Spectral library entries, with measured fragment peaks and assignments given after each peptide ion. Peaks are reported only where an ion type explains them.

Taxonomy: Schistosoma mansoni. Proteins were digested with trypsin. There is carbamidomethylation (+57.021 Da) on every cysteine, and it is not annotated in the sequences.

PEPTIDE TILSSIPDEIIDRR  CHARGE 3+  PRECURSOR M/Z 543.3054
173.128; 0.119 int(LS-CO)
175.119; 0.361 y1
183.113; 0.074 int(LS-H2O)
187.144; 1.000 a2
199.180; 0.123 int(IL-CO)
201.123; 0.126 int(LS)
213.087; 0.055 int(PD)
215.138; 0.253 b2
227.175; 0.062 int(IL)
331.221; 0.206 y2
342.129; 0.085 int(PDE)
455.214; 0.074 int(IPDE)
683.320; 0.062 int(PDEIID)
783.443; 0.060 y6-H2O
801.454; 0.312 y6
996.511; 0.278 y8-NH3
1013.538; 0.576 y8
1213.649; 0.100 y10
1300.682; 0.339 y11
1413.768; 0.551 y12
ID confidence: 0.99